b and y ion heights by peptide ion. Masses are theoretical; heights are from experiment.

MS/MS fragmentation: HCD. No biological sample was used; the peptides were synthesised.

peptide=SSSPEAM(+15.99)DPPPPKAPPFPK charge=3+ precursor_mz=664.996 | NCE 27
175.071 3 b2
244.166 6 y2
489.792 7 y9++
538.319 5 y10++
585.340 3 y5
586.845 100 y11++
644.358 2 y12++
656.377 1 y6
717.876 3 y13++
753.395 7 y14++
817.916 4 y15++
821.298 3 b8
866.442 17 y16++
881.524 3 y8
909.958 3 y17++
978.577 3 y9
1075.630 1 y10
1172.683 5 y11

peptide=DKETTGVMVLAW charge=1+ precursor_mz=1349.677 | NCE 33
205.097 9 y1
244.129 23 b2
276.134 6 y2
373.172 35 b3
474.219 29 b4
575.267 22 b5
632.289 25 b6
731.357 100 b7
862.398 100 b8
961.466 90 b9
1074.550 52 b10
1145.587 39 b11

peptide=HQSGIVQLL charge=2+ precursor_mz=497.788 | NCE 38
132.102 22 y1
245.186 19 y2
266.125 40 b2
311.669 3 b6++
353.157 6 b3
410.178 22 b4
523.262 100 b5
622.331 53 b6
750.389 27 b7
863.473 2 b8

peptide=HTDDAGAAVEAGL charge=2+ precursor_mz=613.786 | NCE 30
132.102 22 y1
189.123 39 y2
260.160 19 y3
334.635 7 b7++
370.154 37 b8++
389.203 6 y4
419.688 55 b9++
484.209 18 b10++
519.728 6 b11++
540.205 5 b5
548.239 3 b12++
597.226 7 b6
668.263 34 b7
739.301 100 b8
838.369 48 b9
967.412 38 b10
1038.449 13 b11
1095.470 14 b12

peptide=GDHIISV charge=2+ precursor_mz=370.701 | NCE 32
118.086 29 y1
205.118 24 y2
310.115 100 b3
423.199 39 b4
536.283 7 b5
623.315 4 b6

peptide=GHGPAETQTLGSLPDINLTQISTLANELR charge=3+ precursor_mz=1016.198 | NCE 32
175.119 9 y1
195.088 6 b2
252.109 4 b3
288.203 13 y2
417.246 4 y3
420.199 4 b5
531.289 14 y4
549.242 6 b6
602.326 34 y5
715.410 19 y6
731.352 4 b15++
778.348 8 b8
787.894 4 b16++
816.457 23 y7
844.916 5 b17++
879.396 8 b9
899.489 4 y16++
901.458 8 b18++
903.489 100 y8
992.480 21 b10
1016.573 54 y9
1049.501 9 b11
1136.533 14 b12
1144.632 40 y10
1245.680 52 y11
1249.617 43 b13
1358.764 18 y12
1461.697 4 b15
1472.807 18 y13
1574.781 7 b16
1797.970 16 y16

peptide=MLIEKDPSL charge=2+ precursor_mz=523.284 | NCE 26
132.102 7 y1
219.134 3 y2
245.132 63 b2
316.187 10 y3
358.216 7 b3
401.221 17 y7++
414.220 1 b7++
431.214 8 y4
457.763 4 y8++
487.258 6 b4
559.309 16 y5
688.351 48 y6
730.380 5 b6
801.435 100 y7
827.433 1 b7
914.519 19 y8

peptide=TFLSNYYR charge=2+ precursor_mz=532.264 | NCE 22
175.119 2 y1
249.123 74 b2
338.182 4 y2
362.207 17 b3
408.206 10 y6++
449.239 3 b4
481.740 6 y7++
501.246 6 y3
615.289 11 y4
702.321 54 y5
815.405 100 y6
962.473 2 y7